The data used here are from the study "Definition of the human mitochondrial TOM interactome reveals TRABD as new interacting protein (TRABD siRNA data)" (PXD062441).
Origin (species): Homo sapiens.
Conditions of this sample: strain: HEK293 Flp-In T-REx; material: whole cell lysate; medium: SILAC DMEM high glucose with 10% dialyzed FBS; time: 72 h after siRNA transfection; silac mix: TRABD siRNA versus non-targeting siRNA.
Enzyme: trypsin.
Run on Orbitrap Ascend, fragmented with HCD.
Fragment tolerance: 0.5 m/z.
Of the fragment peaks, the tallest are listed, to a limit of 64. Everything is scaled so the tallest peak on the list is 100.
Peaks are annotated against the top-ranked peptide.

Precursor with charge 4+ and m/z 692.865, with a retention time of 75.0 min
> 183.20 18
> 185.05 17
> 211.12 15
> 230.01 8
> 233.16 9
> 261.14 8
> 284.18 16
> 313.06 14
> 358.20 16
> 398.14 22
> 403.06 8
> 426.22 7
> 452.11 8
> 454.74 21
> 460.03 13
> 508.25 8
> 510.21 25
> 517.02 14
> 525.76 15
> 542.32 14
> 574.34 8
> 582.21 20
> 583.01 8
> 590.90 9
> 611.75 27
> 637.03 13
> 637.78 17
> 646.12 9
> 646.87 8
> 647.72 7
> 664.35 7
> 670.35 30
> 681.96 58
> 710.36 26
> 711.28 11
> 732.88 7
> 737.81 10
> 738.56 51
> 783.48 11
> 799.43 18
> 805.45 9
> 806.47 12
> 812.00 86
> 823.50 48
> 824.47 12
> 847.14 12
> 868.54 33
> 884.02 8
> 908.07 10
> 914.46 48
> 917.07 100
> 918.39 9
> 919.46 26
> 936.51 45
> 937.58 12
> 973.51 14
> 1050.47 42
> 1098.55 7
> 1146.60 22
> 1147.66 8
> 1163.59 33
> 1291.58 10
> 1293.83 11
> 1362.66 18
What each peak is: [(185.05, "y1"), (230.01, "b2"), (284.18, "y2"), (313.06, "b3-H2O"), (426.22, "b4-H2O"), (508.25, "b9-H2O++"), (510.21, "y4"), (525.76, "y8++"), (611.75, "y15+++"), (670.35, "y5"), (681.96, "y11++"), (710.36, "b6"), (711.28, "b6 iso1"), (732.88, "y18+++"), (738.56, "y12++"), (799.43, "y6"), (805.45, "b7-H2O"), (806.47, "b7-NH3"), (812.00, "y13++"), (823.50, "b7"), (824.47, "b7 iso1"), (847.14, "y21+++"), (868.54, "y14++"), (908.07, "y15-H2O++"), (914.46, "y7"), (917.07, "y15++"), (918.39, "b8-H2O"), (936.51, "b8"), (937.58, "b8 iso1"), (973.51, "y16++"), (1050.47, "y8"), (1098.55, "y18++"), (1146.60, "b10"), (1147.66, "b10 iso1"), (1163.59, "y9"), (1291.58, "y10"), (1293.83, "b11"), (1362.66, "y11")]
Match: DNTIEHLLPLFLAQLK[Label:13C(6)15N(2)]DEC[Carbamidomethyl]PEVR[Label:13C(6)15N(4)], 0.99
Modifications: a heavy SILAC label on K16, carbamidomethylation on C19 and a heavy SILAC label on R23; Molecular formula: C110[13C]12H196N26[15N]6O38S; Monoisotopic mass: 2767.4334 Da; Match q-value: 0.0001